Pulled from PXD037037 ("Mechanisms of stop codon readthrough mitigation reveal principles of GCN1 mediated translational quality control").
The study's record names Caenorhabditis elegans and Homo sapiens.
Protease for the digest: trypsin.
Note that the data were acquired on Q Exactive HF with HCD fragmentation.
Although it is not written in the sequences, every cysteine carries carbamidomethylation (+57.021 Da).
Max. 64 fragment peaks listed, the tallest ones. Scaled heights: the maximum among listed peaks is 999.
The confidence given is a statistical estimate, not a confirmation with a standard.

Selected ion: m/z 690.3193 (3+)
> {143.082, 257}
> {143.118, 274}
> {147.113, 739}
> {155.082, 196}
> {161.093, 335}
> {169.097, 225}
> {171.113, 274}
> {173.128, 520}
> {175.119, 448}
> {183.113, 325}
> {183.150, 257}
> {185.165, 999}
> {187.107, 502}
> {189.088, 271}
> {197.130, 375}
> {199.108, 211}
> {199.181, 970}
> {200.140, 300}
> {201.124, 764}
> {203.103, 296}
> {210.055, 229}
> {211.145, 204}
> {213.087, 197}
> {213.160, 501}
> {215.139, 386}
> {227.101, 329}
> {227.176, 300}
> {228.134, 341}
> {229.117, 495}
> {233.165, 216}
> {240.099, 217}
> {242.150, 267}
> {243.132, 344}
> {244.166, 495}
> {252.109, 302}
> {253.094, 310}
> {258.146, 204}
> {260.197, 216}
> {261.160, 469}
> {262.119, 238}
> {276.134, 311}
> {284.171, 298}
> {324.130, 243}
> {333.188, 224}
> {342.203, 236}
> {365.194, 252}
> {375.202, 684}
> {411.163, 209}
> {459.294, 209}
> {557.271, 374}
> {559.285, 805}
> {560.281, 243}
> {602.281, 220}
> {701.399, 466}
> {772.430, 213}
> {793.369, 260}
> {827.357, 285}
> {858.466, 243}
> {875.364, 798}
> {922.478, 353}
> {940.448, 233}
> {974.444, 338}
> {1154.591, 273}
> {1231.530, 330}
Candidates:
#1 TSNFGAFLEQVGCTSGEHK: 0.90
Elemental formula: C88H133N25O31S; Error: +2.0 ppm; Intensity explained: 15%; Cleavages seen: 7 of 18; Protein match: Cysteine and histidine-rich domain-containing protein 1 (chp-1, G5EEI8); Protein positions: 193-211; Taxon: Caenorhabditis elegans; Neutral mass: 2067.936 Da
Peak annotations: 147.113 = y1 | 161.093 = a2 | 189.088 = b2 | 284.171 = y2 | 557.271 = y5 | 875.364 = y8 | 974.444 = y9 | 1231.530 = y11